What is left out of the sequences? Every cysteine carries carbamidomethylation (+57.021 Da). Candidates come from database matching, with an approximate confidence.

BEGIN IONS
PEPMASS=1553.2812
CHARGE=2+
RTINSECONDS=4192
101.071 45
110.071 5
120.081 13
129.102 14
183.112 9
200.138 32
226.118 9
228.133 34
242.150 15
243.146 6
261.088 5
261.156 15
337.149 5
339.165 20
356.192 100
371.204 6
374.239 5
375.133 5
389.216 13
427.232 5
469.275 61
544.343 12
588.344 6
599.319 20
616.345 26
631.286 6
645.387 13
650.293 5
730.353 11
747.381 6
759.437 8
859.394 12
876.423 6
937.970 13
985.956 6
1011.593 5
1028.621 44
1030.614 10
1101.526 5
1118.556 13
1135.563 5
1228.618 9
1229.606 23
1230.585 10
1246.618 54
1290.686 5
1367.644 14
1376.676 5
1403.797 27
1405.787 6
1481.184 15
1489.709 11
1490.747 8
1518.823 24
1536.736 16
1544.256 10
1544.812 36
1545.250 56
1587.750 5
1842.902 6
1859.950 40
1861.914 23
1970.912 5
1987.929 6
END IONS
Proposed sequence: NLQLFMENKQPEDDLFDRLNTGILNK
Confidence: 99%
Other candidates: -
Formula: C136H217N37O44S
Monoisotopic mass: 3104.5601 Da
Precursor error: -3.9 ppm
Bond coverage: 16 of 25
Source protein: DNA topoisomerase 1 (TOP1, P11387)
Species: Homo sapiens
Peak assignments:
356.192 → b3
469.275 → b4
1246.618 → b10
101.071 → Imm-Q
1028.621 → y9
1859.950 → y16
228.133 → b2
200.138 → a2
1403.797 → y12
616.345 → b5
1518.823 → y13
1229.606 → b10-NH3
339.165 → b3-NH3
599.319 → b5-NH3
242.150 → LQ internal
261.156 → y2
129.102 → y1-H2O
389.216 → QLF internal
1118.556 → b9
645.387 → y6
120.081 → Imm-F
859.394 → b7-NH3
544.343 → y5
730.353 → b6-NH3
1544.256 → parent-H2O++
1228.618 → b10-H2O
226.118 → QP internal
759.437 → y7
747.381 → b6
1842.902 → y16-NH3
371.204 → NKQ internal
876.423 → b7
588.344 → a5
243.146 → y2-H2O
1011.593 → y9-NH3
1587.750 → b13
374.239 → y3
375.133 → MEN internal
1101.526 → b9-NH3
261.088 → ME internal

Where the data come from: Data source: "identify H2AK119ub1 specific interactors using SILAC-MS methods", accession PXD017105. Sample: Homo sapiens. Conditions of this sample: strain: HEK293T; material: nuclear extract pull-down; extract: mononucleosome pull-down, in-gel digest; bait: H2AK119ub1 mononucleosome and unmodified H2A mononucleosome mixed. Digestion was done with trypsin. Recorded with HCD fragmentation (instrument: Q Exactive).